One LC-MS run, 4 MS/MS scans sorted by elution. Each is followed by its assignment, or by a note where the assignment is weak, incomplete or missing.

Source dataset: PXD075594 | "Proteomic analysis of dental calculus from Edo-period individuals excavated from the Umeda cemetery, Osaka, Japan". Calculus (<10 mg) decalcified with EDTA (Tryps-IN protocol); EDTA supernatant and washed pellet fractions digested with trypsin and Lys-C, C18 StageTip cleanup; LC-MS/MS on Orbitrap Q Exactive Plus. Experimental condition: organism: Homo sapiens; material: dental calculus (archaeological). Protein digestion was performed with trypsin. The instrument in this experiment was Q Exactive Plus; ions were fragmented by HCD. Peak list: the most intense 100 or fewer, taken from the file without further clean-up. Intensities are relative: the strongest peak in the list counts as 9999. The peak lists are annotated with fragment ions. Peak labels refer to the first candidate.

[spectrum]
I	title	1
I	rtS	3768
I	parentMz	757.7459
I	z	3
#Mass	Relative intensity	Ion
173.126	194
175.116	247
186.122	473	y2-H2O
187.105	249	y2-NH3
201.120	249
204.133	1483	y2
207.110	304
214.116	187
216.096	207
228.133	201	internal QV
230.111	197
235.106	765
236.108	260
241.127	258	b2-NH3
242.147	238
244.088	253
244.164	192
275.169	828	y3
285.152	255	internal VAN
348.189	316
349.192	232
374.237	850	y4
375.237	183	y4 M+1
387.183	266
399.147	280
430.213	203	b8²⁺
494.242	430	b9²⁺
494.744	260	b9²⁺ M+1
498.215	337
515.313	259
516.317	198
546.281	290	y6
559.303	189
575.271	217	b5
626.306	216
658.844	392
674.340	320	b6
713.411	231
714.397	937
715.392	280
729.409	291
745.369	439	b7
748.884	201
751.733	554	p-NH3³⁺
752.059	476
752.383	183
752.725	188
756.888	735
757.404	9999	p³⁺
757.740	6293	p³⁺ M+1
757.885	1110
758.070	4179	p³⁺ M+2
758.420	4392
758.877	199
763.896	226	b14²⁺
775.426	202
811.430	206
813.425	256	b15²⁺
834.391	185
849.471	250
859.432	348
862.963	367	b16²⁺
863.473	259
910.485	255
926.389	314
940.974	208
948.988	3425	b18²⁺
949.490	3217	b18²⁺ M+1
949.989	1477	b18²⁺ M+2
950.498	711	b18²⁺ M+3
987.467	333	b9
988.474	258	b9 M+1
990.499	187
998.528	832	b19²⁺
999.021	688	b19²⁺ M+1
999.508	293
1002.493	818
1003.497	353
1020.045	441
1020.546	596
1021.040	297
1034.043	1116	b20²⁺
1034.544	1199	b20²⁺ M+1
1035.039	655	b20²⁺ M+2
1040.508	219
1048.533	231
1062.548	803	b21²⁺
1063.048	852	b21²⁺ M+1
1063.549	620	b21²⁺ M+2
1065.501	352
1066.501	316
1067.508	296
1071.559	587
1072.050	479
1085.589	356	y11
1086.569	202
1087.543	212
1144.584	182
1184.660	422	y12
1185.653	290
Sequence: TRSTEVANQVVANRVVGDVAGK at M+1 (99%)
Bonds covered: 14 of 21 | Neutral mass: 2270.216 Da (M+1 peak) | Order taken from the database: T1-E5, A12-R14, G17-D18

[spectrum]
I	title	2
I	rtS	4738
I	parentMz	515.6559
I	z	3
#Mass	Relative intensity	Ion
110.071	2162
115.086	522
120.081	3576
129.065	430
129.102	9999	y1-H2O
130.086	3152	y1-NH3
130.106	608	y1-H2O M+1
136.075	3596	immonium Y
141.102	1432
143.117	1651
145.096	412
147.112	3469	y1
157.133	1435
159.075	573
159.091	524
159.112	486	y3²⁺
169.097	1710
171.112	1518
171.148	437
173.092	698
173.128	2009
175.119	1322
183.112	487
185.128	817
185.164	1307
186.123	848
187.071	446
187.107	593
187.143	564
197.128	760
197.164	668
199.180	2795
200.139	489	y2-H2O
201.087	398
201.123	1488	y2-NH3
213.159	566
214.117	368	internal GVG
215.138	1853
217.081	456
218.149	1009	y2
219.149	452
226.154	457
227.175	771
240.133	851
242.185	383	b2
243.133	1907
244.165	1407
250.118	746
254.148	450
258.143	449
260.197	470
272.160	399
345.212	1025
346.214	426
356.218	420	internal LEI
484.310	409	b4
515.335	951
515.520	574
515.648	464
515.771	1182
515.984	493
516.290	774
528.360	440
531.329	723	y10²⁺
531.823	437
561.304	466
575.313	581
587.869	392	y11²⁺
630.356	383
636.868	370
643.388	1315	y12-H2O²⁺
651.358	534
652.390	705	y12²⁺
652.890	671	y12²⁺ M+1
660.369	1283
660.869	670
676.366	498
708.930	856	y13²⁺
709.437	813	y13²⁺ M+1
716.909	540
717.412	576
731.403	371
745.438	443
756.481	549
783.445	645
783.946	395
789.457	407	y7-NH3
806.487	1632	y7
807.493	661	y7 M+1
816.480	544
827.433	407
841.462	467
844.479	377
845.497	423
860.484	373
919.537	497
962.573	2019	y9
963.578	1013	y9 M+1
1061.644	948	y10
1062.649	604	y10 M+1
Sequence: KLEIVGVGYR[Methyl]VVAK (75%); else other (25%)
Neutral mass: 1543.946 Da

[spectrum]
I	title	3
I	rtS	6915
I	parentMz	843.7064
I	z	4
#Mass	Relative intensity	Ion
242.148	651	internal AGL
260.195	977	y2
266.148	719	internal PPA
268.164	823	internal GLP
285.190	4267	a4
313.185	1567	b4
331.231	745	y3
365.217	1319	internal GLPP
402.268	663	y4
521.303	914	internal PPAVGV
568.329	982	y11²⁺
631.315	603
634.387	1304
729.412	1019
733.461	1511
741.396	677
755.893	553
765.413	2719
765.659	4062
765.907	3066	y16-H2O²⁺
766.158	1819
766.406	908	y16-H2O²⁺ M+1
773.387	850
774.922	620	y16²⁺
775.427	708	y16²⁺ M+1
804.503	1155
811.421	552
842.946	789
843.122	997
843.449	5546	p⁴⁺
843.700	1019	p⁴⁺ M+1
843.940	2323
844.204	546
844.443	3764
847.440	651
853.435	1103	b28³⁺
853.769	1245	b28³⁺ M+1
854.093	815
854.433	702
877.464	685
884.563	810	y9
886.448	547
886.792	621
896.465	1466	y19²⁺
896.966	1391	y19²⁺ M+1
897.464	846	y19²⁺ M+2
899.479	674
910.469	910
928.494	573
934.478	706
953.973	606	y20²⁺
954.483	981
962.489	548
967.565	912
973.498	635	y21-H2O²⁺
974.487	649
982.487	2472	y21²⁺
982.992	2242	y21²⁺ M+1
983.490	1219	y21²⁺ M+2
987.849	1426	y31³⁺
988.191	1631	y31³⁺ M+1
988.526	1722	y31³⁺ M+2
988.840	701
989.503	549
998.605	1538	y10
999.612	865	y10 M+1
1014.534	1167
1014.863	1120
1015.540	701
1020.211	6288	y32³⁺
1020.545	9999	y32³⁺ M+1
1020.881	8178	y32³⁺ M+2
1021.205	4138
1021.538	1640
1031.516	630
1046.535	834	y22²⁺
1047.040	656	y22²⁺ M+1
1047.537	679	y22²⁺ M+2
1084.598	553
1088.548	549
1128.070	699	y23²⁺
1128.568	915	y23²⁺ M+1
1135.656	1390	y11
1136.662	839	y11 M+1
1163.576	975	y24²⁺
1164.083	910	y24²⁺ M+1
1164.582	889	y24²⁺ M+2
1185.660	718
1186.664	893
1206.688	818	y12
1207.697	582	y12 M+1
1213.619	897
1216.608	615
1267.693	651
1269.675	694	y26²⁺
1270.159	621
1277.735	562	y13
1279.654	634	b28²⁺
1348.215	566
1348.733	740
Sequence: AAGLPPAVGVLVAYKGDGADAEAAAHNAALQVAALK at M+1 (99%)
Bonds covered: 19 of 35 | Neutral mass: 3370.796 Da (M+1 peak) | Order taken from the database: A1-L4, P6-V10, L11-V12, G18-D20, A21-A23, A29-V32, L35-K36

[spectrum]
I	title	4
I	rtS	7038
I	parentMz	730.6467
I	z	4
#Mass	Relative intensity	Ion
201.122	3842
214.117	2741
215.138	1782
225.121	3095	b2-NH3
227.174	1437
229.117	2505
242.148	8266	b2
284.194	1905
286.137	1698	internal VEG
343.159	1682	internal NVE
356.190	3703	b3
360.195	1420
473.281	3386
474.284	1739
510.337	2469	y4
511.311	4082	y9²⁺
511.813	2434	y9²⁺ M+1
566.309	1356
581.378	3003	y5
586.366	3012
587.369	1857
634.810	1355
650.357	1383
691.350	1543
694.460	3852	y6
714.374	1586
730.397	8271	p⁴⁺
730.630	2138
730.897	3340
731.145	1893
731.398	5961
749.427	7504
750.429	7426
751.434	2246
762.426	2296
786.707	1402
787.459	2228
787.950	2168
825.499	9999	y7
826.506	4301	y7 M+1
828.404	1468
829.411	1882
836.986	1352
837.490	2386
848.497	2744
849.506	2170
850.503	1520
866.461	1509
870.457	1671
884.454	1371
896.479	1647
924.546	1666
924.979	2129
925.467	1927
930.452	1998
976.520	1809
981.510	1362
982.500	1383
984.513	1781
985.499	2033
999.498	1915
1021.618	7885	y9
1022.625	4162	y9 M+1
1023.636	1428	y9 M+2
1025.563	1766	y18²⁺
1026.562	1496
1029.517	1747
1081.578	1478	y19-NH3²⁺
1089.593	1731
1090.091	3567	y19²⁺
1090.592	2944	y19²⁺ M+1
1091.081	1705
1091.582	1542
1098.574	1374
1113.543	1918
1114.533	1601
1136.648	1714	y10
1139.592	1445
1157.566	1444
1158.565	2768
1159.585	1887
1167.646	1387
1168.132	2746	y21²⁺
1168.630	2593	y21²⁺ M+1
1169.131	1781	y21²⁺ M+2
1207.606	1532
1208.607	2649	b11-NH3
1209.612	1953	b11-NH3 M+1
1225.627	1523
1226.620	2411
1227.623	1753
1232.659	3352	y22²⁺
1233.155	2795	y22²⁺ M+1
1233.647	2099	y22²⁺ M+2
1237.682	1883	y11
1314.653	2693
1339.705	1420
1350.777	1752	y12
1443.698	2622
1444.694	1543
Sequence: IQNVEGVEVTRIN[Deamidated]DLTDPVMLAHLLK at M+1 (90%)
Bonds covered: 14 of 25 | Neutral mass: 2918.558 Da (M+1 peak) | Order taken from the database: I1-Q2, G6-V7, V9-D14, P18-V19, H23-K26